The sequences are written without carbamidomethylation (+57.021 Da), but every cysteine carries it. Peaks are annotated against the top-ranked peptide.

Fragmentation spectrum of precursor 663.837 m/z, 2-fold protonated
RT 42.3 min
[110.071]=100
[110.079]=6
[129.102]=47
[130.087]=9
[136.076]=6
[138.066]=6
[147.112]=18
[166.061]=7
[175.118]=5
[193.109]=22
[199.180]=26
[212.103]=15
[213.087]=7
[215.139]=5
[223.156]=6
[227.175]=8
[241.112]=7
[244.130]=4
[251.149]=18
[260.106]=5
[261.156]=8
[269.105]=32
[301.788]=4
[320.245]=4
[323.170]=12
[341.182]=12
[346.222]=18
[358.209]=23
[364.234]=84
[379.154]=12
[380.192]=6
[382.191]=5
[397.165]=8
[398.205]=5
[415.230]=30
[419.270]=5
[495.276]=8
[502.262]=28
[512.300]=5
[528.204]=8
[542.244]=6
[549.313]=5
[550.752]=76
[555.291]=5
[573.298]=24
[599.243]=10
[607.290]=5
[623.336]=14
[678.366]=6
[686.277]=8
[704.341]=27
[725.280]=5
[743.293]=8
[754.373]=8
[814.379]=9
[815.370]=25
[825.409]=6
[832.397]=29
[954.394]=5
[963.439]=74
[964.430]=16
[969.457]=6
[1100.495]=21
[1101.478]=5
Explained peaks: 147.11 = y1 +K, 261.16 = y2 +N, 358.21 = y3 +P, 415.23 = y4 +G, 502.26 = y5 +S, 573.30 = y6 +A, 704.34 = y7 +M, 832.40 = y8 +Q, 963.44 = y9 +M, 1100.50 = y10 +H, 550.75 = y10^2, 607.29 = y11^2 +L, 227.18 = b2 +LL, 364.23 = b3 +H, 495.28 = b4 +M, 623.34 = b5 +Q, 754.37 = b6 +M, 825.41 = b7 +A, 969.46 = b9 +SG, 129.10 = y1-18, 130.09 = y1-17, 244.13 = y2-17, 341.18 = y3-17, 398.21 = y4-17, 555.29 = y6-18, 814.38 = y8-18, 815.37 = y8-17, 542.24 = y10-17^2, 346.22 = b3-18, 199.18 = a2, 212.10 = internal-PN, 223.16 = internal-LH-28, 241.11 = internal-HM-28, 251.15 = internal-LH, 260.11 = internal-MQ, 269.11 = internal-HM, 382.19 = internal-LHM, 397.17 = internal-HMQ, 528.20 = internal-HMQM, 110.07 = imm H
Peptide matches:
1. LLHMQMASGPNK, 0.99
Monoisotopic mass: 1325.6584 Da; Intensity explained: 83%; Backbone bonds with an ion: 11 of 11; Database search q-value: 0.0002; Species: Mus musculus; Precursor neutral mass: 1325.659 Da

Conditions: The study covers Bos taurus and Mus musculus. Proteins digested with trypsin/LysC on paramagnetic beads; retinal sections dissolved in SDS/Tris; C18 trap and HSS T3 column, 90 min gradient; Q Exactive HF DDA, positive mode. Recorded for this sample: material: retina serial section; section number: 2. Enzyme used for proteolysis: trypsin. The fragmentation method was HCD, and the measurements were made on Q Exactive HF.